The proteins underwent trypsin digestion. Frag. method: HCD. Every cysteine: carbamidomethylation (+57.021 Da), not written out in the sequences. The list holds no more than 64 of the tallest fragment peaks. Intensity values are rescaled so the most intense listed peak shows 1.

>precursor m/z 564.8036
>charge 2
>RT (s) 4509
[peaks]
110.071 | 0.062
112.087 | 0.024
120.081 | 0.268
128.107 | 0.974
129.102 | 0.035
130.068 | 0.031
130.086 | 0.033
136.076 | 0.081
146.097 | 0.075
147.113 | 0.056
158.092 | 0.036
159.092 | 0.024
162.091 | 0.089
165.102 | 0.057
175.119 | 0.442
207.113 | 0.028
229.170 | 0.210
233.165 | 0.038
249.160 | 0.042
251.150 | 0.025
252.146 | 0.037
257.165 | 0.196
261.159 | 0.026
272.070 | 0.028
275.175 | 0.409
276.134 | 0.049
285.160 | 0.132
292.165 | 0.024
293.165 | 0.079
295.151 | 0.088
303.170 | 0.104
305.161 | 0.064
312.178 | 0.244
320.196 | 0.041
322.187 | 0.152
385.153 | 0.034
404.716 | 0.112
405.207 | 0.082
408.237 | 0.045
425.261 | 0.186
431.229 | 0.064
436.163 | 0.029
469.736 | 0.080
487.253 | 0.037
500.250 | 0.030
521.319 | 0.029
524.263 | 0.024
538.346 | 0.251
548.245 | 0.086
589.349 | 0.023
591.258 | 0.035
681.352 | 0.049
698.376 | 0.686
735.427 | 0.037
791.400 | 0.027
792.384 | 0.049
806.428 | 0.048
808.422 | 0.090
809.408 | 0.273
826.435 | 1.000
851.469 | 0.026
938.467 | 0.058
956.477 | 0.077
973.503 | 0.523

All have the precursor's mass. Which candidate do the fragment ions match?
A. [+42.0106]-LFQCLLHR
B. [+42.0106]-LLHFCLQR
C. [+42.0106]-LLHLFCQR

Which one? A, [+42.0106]-LFQCLLHR.

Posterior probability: 99%
Fragment matches: 826.435 = y6, 128.107 = a1, 698.376 = y5, 973.503 = y7, 175.119 = y1, 275.175 = a2, 809.408 = y6-NH3, 120.081 = Imm-F, 538.346 = y4, 312.178 = y2, 425.261 = y3, 285.160 = b2-H2O, 303.170 = b2, 295.151 = y2-NH3, 405.207 = y6-NH3^2, 956.477 = y7-NH3, 431.229 = b3, 110.071 = Imm-H, 681.352 = y5-NH3, 276.134 = int FQ, 408.237 = y3-NH3, 487.253 = y7^2, 158.092 = y1-NH3, 591.258 = b4, 521.319 = y4-NH3, 436.163 = int FQC, 251.150 = int LH, 112.087 = Imm-R-NH3, 524.263 = int CLLH